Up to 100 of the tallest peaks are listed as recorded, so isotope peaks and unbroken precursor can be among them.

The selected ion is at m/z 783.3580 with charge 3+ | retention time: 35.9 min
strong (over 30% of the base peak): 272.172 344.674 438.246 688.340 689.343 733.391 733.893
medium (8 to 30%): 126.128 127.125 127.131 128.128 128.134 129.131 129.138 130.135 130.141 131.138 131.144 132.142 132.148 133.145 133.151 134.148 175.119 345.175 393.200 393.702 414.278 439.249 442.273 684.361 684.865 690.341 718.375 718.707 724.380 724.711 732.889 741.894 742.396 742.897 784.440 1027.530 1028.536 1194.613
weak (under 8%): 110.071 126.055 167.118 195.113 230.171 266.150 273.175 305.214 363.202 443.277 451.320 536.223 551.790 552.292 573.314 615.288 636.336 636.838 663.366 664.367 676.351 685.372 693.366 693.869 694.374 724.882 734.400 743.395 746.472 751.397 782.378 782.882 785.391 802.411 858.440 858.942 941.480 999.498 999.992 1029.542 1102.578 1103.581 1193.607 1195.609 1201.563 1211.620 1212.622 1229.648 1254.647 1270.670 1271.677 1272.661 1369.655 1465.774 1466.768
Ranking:
  [TMTpro]-HMDPPPAPVQDRS[Phospho]PS[Phospho]PR (prob. 0.99)
Molecular formula: C88[13C]7H153N27[15N]2O34P2S
Calculated mass: 2347.0506 Da
Bond coverage: 7 of 16
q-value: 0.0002
Taxon: Homo sapiens
Stretches of unproven order: P5-S13, P14-S15
Ions assigned: y1 175.119, y2 272.172, y4 536.223, b1 442.273, b2 573.314, b3 688.340, b3++ 344.674, b4 785.391, b4++ 393.200, y4-H3PO4 438.246, a1 414.278, PP-CO internal 167.118, PP internal 195.113, PPA internal 266.150, PPPA internal 363.202, imm H 110.071, whole tag 305.214, tag reporter 126.128, tag reporter 127.125, tag reporter 127.131, tag reporter 128.128, tag reporter 128.134, tag reporter 129.131, tag reporter 129.138, tag reporter 130.135, tag reporter 130.141, tag reporter 131.138, tag reporter 131.144, tag reporter 132.142, tag reporter 132.148, tag reporter 133.145, tag reporter 133.151, tag reporter 134.148, y2 13C 273.175, b3++ 13C 345.175, b4++ 13C 393.702, y4-H3PO4 13C 439.249, b1 13C 443.277, b3 13C 689.343, b3 13C2 690.341

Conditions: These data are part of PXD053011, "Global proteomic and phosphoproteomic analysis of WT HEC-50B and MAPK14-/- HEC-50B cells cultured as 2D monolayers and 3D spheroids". Sample: Homo sapiens. Sample details: strain: HEC-50B; material: cells; time: 12 days culture; extract: phosphopeptides (Fe-NTA enrichment); mixed conditions: wild type and MAPK14 knockout, 2D monolayer and 3D spheroid; fraction: 4. Cleavage enzyme: trypsin. Mass spectrometer Orbitrap Exploris 480, fragmentation HCD.